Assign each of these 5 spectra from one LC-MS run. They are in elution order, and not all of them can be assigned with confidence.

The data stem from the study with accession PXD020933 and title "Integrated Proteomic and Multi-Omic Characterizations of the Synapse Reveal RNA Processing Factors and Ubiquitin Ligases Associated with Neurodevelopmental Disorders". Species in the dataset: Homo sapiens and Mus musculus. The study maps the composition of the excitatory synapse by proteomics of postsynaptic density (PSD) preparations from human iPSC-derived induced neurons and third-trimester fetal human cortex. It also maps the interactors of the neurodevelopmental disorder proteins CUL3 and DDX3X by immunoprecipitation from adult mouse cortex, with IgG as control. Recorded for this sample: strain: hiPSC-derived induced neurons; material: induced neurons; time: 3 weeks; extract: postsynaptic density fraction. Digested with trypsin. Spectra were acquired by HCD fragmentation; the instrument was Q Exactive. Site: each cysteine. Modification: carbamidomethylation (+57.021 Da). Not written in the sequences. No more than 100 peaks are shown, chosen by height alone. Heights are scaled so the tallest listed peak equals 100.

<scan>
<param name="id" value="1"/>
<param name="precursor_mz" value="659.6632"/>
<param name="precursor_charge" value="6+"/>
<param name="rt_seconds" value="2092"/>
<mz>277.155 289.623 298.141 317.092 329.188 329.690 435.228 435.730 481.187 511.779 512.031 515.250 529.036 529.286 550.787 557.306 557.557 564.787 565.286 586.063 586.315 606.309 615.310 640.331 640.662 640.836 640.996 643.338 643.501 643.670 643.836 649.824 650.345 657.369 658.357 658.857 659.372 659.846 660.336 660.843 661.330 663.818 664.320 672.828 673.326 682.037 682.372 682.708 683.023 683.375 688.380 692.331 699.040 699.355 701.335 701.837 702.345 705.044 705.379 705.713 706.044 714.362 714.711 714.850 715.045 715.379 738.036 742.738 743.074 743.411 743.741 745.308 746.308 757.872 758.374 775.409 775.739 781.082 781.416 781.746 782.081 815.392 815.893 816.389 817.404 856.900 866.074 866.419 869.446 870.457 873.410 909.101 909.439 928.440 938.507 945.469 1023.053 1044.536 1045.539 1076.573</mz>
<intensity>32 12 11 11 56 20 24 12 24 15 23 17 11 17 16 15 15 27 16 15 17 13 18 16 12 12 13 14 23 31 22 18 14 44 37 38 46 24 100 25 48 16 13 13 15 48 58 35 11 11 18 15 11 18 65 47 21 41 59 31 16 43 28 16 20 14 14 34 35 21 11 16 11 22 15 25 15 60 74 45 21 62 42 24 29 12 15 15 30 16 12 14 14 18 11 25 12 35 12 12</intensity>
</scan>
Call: no peptide assigned

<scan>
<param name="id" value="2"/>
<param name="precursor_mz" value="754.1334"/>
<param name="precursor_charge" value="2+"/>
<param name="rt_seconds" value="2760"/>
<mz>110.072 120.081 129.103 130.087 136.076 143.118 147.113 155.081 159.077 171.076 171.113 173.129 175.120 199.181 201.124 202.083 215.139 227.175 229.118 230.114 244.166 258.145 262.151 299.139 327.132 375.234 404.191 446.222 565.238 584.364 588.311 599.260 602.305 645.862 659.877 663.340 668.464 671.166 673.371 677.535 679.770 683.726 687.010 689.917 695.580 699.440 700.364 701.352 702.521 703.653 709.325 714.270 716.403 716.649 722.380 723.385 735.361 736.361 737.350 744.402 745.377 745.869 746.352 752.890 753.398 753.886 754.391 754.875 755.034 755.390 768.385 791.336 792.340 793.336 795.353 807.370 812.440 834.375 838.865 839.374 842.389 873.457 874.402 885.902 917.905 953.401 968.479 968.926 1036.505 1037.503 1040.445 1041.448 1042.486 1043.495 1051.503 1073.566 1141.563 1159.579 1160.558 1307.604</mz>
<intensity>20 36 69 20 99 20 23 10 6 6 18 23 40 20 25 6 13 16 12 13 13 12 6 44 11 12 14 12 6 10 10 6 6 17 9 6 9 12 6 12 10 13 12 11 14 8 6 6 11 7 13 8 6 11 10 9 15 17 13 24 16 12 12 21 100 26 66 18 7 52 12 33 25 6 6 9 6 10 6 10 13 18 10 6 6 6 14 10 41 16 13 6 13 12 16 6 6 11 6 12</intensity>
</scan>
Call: none found

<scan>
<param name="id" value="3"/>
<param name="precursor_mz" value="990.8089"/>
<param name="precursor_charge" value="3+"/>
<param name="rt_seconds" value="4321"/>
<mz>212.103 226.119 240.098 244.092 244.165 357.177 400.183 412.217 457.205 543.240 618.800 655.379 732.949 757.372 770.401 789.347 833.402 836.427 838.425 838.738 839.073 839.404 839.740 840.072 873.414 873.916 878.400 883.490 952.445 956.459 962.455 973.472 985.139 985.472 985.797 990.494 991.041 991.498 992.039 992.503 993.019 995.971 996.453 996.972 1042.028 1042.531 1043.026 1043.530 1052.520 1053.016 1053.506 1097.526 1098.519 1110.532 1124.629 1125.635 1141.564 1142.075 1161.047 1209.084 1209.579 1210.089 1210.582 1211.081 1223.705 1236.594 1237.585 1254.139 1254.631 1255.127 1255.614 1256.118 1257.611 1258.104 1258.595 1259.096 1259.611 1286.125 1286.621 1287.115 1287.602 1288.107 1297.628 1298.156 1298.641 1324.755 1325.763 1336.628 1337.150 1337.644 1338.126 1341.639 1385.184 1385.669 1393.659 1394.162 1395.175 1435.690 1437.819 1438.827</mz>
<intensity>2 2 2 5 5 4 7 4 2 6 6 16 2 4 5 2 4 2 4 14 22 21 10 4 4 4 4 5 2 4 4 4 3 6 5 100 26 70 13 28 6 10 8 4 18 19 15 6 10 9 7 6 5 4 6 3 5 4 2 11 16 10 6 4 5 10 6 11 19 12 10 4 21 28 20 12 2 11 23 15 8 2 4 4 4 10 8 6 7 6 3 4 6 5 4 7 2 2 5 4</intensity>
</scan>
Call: SPNTGPPTDISGTPEGYYMFIETSRPR
Reliability: 0.99
Peak assignments: b4 = 400.183; b5 = 457.205; y14(2+) = 873.414; y14(2+) isotope = 873.916; y16(2+) = 952.445; b10-H2O = 962.455; precursor-NH3(3+) = 985.139; precursor-NH3(3+) isotope = 985.472; y17(2+) = 995.971; y18(2+) = 1052.520; y18(2+) isotope = 1053.016; y21(2+) = 1209.084; y21(2+) isotope = 1209.579; y21(2+) 2nd isotope = 1210.089; y21(2+) 3rd isotope = 1210.582; y22(2+) = 1257.611; y22(2+) isotope = 1258.104; y23(2+) = 1286.125; y23(2+) isotope = 1286.621; y23(2+) 2nd isotope = 1287.115; y24(2+) = 1336.628; y25(2+) = 1393.659; y25(2+) isotope = 1394.162

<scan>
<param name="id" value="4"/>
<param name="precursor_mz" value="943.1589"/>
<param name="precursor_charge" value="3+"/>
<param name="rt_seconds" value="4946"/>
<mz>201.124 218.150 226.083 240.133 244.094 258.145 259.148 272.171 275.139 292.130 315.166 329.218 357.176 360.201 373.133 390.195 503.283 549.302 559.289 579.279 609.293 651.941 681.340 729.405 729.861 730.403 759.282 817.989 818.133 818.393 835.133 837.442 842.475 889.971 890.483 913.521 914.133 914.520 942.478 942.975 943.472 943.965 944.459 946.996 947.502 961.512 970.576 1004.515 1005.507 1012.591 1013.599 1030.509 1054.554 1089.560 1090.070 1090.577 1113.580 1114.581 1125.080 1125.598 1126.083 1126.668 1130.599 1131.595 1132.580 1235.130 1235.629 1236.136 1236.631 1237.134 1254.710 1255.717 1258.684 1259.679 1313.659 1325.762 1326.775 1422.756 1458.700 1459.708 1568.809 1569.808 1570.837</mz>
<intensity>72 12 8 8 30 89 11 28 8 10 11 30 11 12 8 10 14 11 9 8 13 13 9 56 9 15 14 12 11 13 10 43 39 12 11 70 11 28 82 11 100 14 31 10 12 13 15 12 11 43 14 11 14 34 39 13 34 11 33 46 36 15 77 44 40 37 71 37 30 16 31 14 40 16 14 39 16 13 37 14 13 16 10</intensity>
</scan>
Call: unassigned

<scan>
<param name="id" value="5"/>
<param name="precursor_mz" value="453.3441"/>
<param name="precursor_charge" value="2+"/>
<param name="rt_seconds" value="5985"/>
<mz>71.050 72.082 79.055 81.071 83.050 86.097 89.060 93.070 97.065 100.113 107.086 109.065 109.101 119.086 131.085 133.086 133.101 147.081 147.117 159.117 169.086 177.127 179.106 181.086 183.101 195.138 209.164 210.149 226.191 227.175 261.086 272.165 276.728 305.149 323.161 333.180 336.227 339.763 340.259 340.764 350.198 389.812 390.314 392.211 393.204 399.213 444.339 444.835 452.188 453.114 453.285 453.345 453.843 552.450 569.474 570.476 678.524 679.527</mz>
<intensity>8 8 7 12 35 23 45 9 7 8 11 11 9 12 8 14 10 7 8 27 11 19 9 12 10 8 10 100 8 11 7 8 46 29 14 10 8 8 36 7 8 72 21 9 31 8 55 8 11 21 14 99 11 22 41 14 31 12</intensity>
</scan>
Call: no reliable match